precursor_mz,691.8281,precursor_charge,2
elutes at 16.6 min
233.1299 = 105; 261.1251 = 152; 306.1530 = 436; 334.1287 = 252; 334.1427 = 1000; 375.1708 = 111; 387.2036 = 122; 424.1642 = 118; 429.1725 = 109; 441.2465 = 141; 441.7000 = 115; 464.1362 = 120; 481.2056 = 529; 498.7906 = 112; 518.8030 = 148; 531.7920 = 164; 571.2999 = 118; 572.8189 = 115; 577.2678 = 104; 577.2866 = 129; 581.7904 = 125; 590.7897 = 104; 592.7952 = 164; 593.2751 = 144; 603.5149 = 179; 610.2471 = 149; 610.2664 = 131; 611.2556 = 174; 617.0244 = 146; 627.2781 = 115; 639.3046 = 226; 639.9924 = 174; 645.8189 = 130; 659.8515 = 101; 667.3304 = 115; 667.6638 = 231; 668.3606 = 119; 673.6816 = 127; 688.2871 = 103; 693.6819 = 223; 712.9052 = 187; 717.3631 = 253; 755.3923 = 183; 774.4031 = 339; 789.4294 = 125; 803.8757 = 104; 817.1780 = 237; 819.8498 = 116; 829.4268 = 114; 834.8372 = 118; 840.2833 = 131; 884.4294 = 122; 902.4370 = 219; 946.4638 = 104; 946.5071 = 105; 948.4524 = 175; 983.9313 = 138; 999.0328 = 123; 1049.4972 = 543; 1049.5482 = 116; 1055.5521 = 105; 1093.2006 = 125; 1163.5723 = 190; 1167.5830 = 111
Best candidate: (cam)-FEFEPVDKLDS, probability 70% or other, probability 30%
Precursor neutral mass: 1381.642 Da
Annotated peaks:
y5+: 577.2866
y7++ +PV: 387.2036
y8+ +E: 902.4370
b2+ +(cam)-FE: 334.1427
b3+ +F: 481.2056
b4+ +E: 610.2471
b8+: 1049.4972
b9++ +L: 581.7904
b10++ +D: 639.3046
y7-H2O+: 755.3923
y8-H2O+: 884.4294
internal PVDKLD: 668.3606

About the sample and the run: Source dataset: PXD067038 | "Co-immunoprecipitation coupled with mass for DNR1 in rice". Sampled organism(s): Oryza sativa. Sample conditions: strain: Zhonghua 11; genotype: pAct::DNR1-Flag transgenic; treatment: anti-Flag co-immunoprecipitation of DNR1-Flag; extract: anti-Flag immunoprecipitate, gel band. The enzyme used for digestion was trypsin. Instrument: autoflex; fragmentation: CID.